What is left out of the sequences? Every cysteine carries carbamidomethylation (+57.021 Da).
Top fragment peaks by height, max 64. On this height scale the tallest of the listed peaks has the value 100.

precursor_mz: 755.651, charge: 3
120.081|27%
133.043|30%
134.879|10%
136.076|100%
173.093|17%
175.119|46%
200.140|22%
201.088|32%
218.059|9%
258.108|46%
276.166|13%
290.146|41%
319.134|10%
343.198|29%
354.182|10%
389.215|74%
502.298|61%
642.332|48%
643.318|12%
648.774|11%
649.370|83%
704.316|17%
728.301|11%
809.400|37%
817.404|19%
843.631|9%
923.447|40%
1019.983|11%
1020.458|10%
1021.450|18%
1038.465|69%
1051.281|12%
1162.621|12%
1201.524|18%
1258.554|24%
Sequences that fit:
#1 AEGLCGTGCTGYDNCFIVDR - 99%
PTMs: only the fixed ones
Explained intensity: 77%
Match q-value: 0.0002
Source protein: DNA, SC012 (AO090012000809, Q2UBZ1)
Taxon: Aspergillus oryzae
Precursor neutral mass: 2263.931 Da
Residues whose order the peaks leave open: A1-E2, L4-T10
Identified fragments: immonium F = 120.081, immonium C(cam) = 133.043, immonium Y = 136.076, a2 = 173.093, y1 = 175.119, b2 = 201.088, int. CG = 218.059, b3 = 258.108, y2 = 290.146, y3 = 389.215, y4 = 502.298, y5 = 649.370, b8-H2O = 728.301, y6 = 809.400, y7 = 923.447, y8-H2O = 1020.458, y8-NH3 = 1021.450, y8 = 1038.465, y9 = 1201.524, y10 = 1258.554

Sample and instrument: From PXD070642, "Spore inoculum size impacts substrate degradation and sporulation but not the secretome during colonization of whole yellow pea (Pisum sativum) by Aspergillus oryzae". Species in the dataset: Lathyrus oleraceus and Aspergillus oryzae RIB40. Enzyme used for proteolysis: trypsin. Instrument = Orbitrap Exploris 480.